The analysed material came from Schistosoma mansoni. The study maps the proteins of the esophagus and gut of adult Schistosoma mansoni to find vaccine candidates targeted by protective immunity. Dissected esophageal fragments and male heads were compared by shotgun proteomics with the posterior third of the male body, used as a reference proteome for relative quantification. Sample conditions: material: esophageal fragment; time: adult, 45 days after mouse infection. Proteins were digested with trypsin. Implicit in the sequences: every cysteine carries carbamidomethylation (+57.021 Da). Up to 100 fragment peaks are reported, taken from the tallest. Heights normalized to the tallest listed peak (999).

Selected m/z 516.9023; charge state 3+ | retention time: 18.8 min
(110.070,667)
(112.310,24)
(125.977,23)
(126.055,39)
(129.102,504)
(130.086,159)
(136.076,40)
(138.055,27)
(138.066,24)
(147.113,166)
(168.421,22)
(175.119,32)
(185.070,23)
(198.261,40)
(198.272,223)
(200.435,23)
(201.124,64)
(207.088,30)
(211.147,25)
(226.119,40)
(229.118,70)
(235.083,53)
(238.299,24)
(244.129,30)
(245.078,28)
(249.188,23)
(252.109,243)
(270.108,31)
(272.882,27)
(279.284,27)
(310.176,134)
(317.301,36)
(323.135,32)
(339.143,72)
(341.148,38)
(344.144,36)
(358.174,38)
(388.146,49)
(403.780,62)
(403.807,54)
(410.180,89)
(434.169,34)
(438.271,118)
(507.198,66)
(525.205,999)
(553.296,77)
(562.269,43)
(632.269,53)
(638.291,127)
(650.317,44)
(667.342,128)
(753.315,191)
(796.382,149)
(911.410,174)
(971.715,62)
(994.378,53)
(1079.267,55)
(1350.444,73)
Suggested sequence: HNSADLDENDKYK (99%)
Modifications: none | Chemical formula: C64H97N19O26 | Theoretical neutral mass: 1547.6852 Da | Intensity explained: 77% | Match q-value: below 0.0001 | Order not shown by the fragments: H1-N2
Assignments:
b5: 525.205
Imm-H: 110.070
y1-H2O: 129.102
b2: 252.109
b7: 753.315
y7: 911.410
y1: 147.113
y1-NH3: 130.086
y6: 796.382
y2: 310.176
y5: 667.342
b6: 638.291
y3: 438.271
b4: 410.180
y4: 553.296
b3: 339.143
DL internal: 229.118
b5-H2O: 507.198
DL-CO internal: 201.124
b2-NH3: 235.083
NSAD internal: 388.146
y5-NH3: 650.317
Imm-Y: 136.076
NDK internal: 358.174
DLD internal: 344.144
DK internal: 244.129
DE internal: 245.078